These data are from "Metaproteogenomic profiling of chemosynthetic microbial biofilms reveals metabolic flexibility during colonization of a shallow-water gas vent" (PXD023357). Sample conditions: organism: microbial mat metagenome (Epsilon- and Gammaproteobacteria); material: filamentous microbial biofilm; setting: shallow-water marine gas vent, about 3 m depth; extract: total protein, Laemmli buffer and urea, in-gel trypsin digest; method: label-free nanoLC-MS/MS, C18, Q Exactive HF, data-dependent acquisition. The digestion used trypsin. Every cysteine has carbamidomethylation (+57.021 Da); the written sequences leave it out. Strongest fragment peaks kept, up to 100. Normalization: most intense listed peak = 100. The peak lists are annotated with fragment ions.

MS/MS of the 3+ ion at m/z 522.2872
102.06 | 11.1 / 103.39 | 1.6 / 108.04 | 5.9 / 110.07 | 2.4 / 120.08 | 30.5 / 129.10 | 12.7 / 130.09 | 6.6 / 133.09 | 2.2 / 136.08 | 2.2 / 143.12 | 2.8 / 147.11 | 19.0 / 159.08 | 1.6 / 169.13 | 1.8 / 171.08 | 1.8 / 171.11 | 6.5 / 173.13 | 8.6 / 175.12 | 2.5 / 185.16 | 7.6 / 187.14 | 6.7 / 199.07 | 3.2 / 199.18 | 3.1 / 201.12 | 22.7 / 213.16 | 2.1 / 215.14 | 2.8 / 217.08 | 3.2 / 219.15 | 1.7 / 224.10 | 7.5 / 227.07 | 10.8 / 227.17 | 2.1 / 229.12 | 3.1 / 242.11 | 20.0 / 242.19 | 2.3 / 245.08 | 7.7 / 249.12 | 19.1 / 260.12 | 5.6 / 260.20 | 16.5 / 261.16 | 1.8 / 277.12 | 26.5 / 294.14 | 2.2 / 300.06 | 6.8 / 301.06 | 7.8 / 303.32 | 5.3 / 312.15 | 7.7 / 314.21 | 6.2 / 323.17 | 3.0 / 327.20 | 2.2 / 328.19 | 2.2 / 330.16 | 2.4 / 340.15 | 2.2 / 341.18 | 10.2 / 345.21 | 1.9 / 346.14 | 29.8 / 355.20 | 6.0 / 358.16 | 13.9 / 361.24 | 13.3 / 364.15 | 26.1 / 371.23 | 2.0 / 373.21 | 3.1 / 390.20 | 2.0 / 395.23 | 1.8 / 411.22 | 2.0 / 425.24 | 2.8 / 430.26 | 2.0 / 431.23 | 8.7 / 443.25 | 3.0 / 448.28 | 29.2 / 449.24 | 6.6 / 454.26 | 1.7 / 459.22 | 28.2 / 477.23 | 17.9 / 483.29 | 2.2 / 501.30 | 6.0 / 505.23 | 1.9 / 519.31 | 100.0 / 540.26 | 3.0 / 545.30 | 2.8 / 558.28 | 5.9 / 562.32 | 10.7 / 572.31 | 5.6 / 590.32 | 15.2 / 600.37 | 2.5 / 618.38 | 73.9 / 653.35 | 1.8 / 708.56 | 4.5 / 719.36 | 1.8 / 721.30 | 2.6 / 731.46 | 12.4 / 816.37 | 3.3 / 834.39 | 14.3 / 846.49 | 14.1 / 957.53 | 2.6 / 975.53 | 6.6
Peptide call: no confident match
Observed mass: 1563.840 Da